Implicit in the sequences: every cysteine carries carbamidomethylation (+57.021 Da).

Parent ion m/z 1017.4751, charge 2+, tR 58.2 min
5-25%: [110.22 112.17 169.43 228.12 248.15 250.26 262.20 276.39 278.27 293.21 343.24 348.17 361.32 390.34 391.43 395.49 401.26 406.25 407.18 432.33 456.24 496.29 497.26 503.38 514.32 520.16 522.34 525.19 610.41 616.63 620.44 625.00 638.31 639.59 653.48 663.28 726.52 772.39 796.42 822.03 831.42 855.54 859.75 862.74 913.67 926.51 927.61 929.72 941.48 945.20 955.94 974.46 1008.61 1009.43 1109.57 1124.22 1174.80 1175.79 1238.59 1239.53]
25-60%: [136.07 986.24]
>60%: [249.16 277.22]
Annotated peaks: y2 = 248.15; a2 = 249.16; b2 = 277.22; b3 = 390.34; y4 = 496.29; y9^2+ = 514.32; y6 = 726.52; b6 = 796.42; y7 = 855.54; y8 = 926.51; y8 13C = 927.61; parent-H2O^2+ = 1008.61; y11 = 1238.59
Peptide: YIIYENPNTAETETM[Oxidation]TK
ID confidence: 99%
Formula: C88H136N20O33S; Precursor error: +2.8 ppm; Backbone bonds with an ion: 9 of 16; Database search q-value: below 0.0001; From protein: Uncharacterized protein (SPN3US_0170, G5DER3); Residues: 829-845; Species: Salmonella phage; Neutral mass: 2032.936 Da

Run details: Derived from Salmonella phage SPN3US. The sample: material: cells; medium: M9CA medium with glucose. Digestion protease: trypsin. Spectrometer: Orbitrap Fusion Lumos. Fragment m/z values are accurate only to about 0.5.